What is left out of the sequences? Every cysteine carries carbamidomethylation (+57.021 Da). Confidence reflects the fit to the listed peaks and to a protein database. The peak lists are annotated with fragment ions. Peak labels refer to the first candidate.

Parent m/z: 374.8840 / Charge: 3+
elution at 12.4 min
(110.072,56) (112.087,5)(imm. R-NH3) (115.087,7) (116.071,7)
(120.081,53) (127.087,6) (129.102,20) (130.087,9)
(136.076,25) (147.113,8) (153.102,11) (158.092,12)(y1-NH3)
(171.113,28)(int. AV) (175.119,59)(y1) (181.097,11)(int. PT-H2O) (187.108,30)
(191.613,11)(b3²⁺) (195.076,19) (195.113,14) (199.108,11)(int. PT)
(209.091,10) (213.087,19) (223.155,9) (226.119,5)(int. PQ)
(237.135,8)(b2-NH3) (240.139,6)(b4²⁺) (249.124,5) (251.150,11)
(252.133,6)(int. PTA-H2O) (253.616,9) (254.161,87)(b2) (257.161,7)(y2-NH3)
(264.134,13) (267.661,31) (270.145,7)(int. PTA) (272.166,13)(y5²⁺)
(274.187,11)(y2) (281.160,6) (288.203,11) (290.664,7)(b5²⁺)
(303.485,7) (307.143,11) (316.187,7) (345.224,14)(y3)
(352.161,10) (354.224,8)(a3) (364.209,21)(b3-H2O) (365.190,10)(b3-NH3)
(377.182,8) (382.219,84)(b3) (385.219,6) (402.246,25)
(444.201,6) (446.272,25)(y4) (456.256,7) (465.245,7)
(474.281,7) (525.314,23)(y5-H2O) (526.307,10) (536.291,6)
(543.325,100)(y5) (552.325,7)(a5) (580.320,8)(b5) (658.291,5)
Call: RPQPTPTAVR (confidence 0.99)
Molecular formula: C48H83N17O14 | Calculated mass: 1121.6305 Da | Precursor error: -0.3 ppm | Explained intensity: 54% | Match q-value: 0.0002 | Taxon: Homo sapiens | Precursor neutral mass: 1121.630 Da | Order taken from the database: R1-P2

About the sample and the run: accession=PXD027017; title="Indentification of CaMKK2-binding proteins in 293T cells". Sample from Homo sapiens. Affinity pull-down of Flag-tagged CaMKK2 from 293T cells under cystine starvation to identify CaMKK2-binding proteins. Flag-CaMKK2 immunoprecipitate is compared with an empty vector Flag control. Sample details: strain: HEK293T; material: cells; genotype: Flag empty vector; treatment: pull-down control (Flag empty vector); extract: anti-Flag immunoprecipitate. The protease here was trypsin. Mass spectrometer: Q Exactive. Fragmentation method: HCD.